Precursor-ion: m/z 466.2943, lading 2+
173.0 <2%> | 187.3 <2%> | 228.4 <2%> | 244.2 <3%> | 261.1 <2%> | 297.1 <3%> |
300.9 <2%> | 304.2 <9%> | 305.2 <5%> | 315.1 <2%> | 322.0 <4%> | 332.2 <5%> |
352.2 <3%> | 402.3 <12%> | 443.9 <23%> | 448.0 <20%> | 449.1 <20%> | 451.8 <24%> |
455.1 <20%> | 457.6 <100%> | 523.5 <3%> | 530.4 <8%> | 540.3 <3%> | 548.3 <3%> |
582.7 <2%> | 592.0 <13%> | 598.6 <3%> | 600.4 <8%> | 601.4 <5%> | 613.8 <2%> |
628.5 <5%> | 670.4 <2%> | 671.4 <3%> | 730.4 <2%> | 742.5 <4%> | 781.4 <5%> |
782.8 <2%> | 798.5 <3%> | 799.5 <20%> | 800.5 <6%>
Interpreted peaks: precursor-H2O 2+ = 457.6; y9 = 799.5; y4 = 402.3; a4 = 304.2; b6 = 530.4; y6 = 600.4; y9 isotope = 800.5; b4 = 332.2; y8 = 742.5; y7 = 671.4; b3-NH3 = 244.2; b3 = 261.1
Possible sequences:
* K[Label:2H(4)]GAAPTPPGK[Label:2H(4)] (99%)
Error: +0.2 ppm; Explained intensity: 50%; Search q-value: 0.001; Protein's organism: Homo sapiens; Observed mass: 930.574 Da

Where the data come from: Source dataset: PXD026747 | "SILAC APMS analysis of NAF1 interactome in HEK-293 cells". Species: Homo sapiens. Experimental condition: strain: Flp-In T-REx 293; material: cells; time: 3 h induction. The proteins underwent trypsin digestion. Instrument = LTQ Orbitrap Elite. Low-resolution MS/MS; allow 0.5 m/z on fragment masses.